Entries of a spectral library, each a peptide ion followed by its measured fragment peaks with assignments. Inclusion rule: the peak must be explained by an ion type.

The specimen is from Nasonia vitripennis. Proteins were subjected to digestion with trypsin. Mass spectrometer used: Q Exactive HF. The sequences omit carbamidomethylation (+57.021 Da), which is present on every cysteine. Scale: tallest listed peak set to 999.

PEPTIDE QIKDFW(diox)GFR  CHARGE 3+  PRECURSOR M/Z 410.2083
86.097 810 Imm-L/I
101.071 81 a1
120.081 999 Imm-F
158.092 83 y1-NH3
175.118 359 y1
214.154 51 a2
305.158 45 y2-NH3
322.186 265 y2
379.208 629 y3
404.203 79 p-H2O+++
468.243 255 b4-NH3
580.254 42 y4-NH3
597.279 81 y4
615.312 49 b5-NH3
744.345 49 y5
P(correct): 0.90

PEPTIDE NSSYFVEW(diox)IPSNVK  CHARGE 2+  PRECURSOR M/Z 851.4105
120.081 137 Imm-F
129.102 107 y1-H2O
130.086 50 y1-NH3
136.075 179 Imm-Y
147.112 62 y1
174.087 85 a2
185.055 43 b2-NH3
202.082 385 b2
223.107 69 int. SY-CO
251.101 59 int. SY
271.103 356 b3-H2O
283.142 46 int. YF-CO
289.113 73 b3
299.135 67 int. PSN
311.137 49 int. YF
360.222 47 y3
434.165 152 b4-H2O
447.185 61 int. VEW(diox)
452.175 54 b4
527.284 83 y5-NH3
544.307 999 y5
582.219 49 b5-NH3
594.250 53 int. FVEW(diox)
599.240 41 b5
657.392 103 y6
875.459 150 y7
986.493 55 y8-H2O
1004.501 455 y8
1103.571 397 y9
1250.638 364 y10
1413.694 116 y11
1500.730 66 y12
P(correct): 0.90

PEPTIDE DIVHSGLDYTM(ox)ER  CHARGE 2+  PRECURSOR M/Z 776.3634
110.071 999 Imm-H
136.075 231 Imm-Y
175.119 308 y1
201.123 411 a2
225.098 241 int. HS
229.118 494 b2
237.134 251 int. VH
249.089 311 int. TM(ox)
277.085 455 int. M(ox)E
437.248 155 a4
465.246 394 b4
552.276 196 b5
580.768 387 y10-CH4SO++
603.762 266 y10-H2O++
612.767 817 y10++
651.305 194 y5-CH4SO
662.302 242 y11++
715.303 336 y5
744.358 574 p-CH4SO++
767.357 233 p-H2O++
936.438 310 y8-CH4SO
1000.440 419 y8
1023.473 617 y9-CH4SO
1087.468 708 y9
1160.530 242 y10-CH4SO
1224.526 267 y10
P(correct): 0.85